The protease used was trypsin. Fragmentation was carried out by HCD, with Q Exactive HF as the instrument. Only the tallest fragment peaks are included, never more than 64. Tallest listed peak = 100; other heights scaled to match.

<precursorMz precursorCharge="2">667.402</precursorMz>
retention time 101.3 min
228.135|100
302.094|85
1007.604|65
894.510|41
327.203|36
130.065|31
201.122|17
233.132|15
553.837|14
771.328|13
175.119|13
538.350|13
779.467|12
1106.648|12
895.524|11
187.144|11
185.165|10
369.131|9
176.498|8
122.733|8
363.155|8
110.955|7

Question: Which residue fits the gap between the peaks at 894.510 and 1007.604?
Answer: The gap is 113.094, which matches leucine or isoleucine (L/I), residue mass 113.084.

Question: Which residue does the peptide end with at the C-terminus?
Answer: Arginine, symbol R.

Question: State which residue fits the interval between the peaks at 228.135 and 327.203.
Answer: Observed difference: 99.068. Matching residue: valine (V). Residue mass: 99.068.

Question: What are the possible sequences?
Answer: LNVLDLQHLIR, 0.99

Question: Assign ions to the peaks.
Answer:
175.119: y1
538.350: y4
894.510: y7
1007.604: y8
1106.648: y9
553.837: y9++
228.135: b2
327.203: b3

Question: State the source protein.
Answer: 1,4-dihydroxy-2-naphthoyl-CoA synthase (menB, A0A3S6QZX9, Liquorilactobacillus nagelii), residues 93 to 103 (shared; other genes: 1).

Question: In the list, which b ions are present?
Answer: b2 and b3.

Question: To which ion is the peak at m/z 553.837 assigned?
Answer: m/z 553.837 represents y9++, namely the last 9 residues (VLDLQHLIR), charge 2+.

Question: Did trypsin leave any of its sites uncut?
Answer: The peptide contains none.